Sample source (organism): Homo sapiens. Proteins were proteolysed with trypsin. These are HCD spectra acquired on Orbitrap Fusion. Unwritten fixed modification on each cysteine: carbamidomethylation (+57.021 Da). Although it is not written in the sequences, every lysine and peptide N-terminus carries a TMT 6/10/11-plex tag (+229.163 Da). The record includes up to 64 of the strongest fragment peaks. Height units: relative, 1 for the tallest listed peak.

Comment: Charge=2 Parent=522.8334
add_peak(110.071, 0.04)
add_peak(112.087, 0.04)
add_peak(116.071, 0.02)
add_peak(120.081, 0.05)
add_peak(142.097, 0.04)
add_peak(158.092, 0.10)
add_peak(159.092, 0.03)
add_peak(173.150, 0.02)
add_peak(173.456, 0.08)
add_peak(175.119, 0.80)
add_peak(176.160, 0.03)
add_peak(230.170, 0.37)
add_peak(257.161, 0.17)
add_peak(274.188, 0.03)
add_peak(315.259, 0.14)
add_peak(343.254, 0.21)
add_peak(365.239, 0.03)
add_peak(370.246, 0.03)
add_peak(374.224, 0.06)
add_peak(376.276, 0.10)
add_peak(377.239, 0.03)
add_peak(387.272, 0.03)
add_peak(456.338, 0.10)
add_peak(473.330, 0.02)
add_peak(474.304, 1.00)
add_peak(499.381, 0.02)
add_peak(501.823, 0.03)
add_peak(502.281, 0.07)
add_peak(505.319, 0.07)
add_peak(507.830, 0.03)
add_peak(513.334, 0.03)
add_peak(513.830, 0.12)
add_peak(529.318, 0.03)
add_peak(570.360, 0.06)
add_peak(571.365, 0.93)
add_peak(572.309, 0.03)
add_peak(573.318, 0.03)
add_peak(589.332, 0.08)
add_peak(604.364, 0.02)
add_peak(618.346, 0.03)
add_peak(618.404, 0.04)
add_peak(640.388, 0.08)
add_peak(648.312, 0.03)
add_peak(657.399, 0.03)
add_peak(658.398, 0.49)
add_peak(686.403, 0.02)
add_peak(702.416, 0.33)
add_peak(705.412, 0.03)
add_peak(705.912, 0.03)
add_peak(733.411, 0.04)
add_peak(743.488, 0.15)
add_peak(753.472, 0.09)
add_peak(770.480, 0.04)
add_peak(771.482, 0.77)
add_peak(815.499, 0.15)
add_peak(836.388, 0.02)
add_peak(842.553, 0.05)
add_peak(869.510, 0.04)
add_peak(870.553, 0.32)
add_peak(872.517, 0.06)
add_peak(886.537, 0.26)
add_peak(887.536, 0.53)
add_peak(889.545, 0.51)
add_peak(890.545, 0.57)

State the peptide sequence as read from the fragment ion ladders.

Neutral precursor mass: 1043.652 Da, from m/z 522.8334 at charge 2+.

y-ion ladder, read starting at the C-terminus, from H2O plus a proton (19.018):
y1 175.119: +156.101 = R
y2 274.188: +99.069 = V
y3 387.272: +113.084 = L/I
y4 474.304: +87.032 = S
y5 589.332: +115.028 = D
y6 702.416: +113.084 = L/I
What is left from the last y ion to MH+: 342.24 = L/I with the terminal +229.16

b-ion ladder, read starting at the N-terminus, from a single proton (1.007):
b1 343.254: +342.247 = L/I with the terminal +229.16
b2 456.338: +113.084 = L/I
b3 571.365: +115.027 = D
b4 658.398: +87.033 = S
b5 771.482: +113.084 = L/I
b6 870.553: +99.071 = V
MH+ - H2O - last b ion: 156.10 = R

Matched peptide: ILDSLVR. Calculated mass: 1043.654 Da. These steps cannot tell L from I.

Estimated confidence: 0.99
Fragment assignments: y1 175.119 | y2 274.188 | y3 387.272 | y4 474.304 | y5 589.332 | y6 702.416 | b1 343.254 | b2 456.338 | b3 571.365 | b4 658.398 | b5 771.482 | b6 870.553 | y1-NH3 158.092 | y2-NH3 257.161 | y3-NH3 370.246 | y5-NH3 572.309 | b4-H2O 640.388 | b5-H2O 753.472 | a1 315.259 | a5 743.488 | a6 842.553 | p-H2O++ 513.830 | immonium R-NH3 112.087 | tag ion 230.170